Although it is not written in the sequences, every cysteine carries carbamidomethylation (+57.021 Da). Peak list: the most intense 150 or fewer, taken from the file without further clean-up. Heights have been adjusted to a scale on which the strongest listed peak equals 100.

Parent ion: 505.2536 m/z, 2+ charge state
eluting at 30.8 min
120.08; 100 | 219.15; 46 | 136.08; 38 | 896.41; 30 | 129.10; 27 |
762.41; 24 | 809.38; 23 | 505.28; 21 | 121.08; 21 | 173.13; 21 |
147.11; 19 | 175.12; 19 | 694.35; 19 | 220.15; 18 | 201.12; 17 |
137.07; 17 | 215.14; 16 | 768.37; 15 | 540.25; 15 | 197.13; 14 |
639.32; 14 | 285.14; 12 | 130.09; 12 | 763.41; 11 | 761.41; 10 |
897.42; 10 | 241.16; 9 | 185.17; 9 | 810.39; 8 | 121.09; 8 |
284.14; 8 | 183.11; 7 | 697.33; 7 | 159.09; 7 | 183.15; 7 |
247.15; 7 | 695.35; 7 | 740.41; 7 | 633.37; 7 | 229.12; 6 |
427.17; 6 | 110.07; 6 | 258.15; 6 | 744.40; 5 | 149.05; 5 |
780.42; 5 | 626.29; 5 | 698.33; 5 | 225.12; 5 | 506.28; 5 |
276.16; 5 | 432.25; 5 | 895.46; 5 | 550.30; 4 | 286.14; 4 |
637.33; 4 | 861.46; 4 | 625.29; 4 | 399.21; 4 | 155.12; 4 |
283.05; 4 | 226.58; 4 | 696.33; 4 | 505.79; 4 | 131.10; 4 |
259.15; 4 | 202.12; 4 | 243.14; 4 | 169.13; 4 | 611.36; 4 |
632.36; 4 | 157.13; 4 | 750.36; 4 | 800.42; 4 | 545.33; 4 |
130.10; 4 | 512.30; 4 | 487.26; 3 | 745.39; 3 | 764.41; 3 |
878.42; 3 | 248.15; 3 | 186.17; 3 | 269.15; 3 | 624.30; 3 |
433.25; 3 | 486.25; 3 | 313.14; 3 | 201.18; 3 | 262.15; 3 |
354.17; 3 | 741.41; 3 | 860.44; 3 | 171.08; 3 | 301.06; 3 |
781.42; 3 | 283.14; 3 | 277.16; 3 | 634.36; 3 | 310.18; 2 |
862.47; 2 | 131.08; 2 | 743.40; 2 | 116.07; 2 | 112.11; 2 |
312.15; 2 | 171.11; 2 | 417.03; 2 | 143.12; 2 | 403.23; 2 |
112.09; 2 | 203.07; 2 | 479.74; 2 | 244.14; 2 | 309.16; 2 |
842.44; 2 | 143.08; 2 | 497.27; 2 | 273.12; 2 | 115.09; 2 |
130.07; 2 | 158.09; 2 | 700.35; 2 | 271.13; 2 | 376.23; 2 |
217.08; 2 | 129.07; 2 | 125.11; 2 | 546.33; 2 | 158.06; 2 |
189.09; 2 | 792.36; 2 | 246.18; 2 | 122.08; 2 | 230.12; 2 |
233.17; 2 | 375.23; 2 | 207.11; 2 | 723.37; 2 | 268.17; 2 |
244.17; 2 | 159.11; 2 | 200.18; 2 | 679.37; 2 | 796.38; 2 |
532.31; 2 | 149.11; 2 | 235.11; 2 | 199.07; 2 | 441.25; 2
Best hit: LSDGSFLDR
Conf.: secure, 99%
Other contenders: none close
PTMs: none
Precursor mass error: +5.0 ppm
Share of listed intensity explained: 28%
Cleavages seen: 7 of 8
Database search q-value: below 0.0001
Order not fixed by the main ion series: L7-D8
Fragment annotation:
ion	m/z
y1	175.12
y3	403.23
y4	550.30
y5	637.33
y6	694.35
y7	809.38
y8	896.41
b2	201.12
y1-NH3	158.09
y2-NH3	273.12
b2-H2O	183.11
a2	173.13
R-NH3 immonium	112.09
F immonium	120.08
F immonium iso1	121.09
y6 iso1	695.35
y7 iso1	810.39
y8 iso1	897.42
Probable second peptide in the scan: FVESLGVEK/2 at m/z 504.27, with y1 147.11, b2 247.15, y2 276.16, y4 432.25, y5 545.33, y6 632.36, y7 761.41

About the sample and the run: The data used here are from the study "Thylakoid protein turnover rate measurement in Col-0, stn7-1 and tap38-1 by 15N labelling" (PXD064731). Sample source (organism): Arabidopsis thaliana. Protease for the digest: trypsin. MS instrument: Orbitrap Exploris 240 | fragmentation: HCD.